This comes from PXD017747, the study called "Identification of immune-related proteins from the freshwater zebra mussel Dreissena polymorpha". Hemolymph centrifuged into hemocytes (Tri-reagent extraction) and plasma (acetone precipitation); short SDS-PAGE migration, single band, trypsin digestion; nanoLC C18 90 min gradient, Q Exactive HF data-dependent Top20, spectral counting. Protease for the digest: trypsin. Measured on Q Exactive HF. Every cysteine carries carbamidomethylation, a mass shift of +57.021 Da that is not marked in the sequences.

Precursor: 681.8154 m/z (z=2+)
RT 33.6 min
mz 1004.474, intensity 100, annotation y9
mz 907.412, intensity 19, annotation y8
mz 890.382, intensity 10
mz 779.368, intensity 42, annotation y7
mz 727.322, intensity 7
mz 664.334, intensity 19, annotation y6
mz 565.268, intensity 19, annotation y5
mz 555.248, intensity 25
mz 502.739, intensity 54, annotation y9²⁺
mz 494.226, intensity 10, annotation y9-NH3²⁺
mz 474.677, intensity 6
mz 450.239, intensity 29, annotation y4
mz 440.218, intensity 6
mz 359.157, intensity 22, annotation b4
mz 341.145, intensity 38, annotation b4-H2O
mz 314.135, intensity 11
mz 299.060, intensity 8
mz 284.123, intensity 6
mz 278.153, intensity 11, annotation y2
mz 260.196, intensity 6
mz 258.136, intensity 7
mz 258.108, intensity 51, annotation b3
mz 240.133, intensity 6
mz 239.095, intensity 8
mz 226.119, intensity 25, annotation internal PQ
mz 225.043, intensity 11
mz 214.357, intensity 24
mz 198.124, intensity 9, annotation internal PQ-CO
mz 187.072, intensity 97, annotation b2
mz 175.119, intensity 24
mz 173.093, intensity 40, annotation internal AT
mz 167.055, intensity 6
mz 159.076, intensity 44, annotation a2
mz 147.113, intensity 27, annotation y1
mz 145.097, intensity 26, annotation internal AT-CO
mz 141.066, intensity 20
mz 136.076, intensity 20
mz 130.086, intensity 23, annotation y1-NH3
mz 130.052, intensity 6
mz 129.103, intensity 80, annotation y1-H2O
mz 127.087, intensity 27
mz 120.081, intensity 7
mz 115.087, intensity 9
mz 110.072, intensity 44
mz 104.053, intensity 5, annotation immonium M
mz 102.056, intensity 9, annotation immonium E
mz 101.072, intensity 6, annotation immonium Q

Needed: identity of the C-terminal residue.
Lysine, written K.

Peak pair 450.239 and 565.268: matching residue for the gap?
The peaks are 115.029 apart, matching aspartate (D) with residue mass 115.027.

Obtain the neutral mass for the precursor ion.
Evaluating 2 × (m/z − 1.00728) gives 1361.616 Da.

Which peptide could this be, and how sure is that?
GEATPQDVDTAMK 99%

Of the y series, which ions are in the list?
y1, y2, y4, y5, y6, y7, y8 and y9.

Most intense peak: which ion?
m/z: 1004.474 | Ion: y9 | Description: the last 9 residues (PQDVDTAMK), charge 1+

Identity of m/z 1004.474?
That's y9 at m/z 1004.474, in other words the last 9 residues (PQDVDTAMK), charge 1+.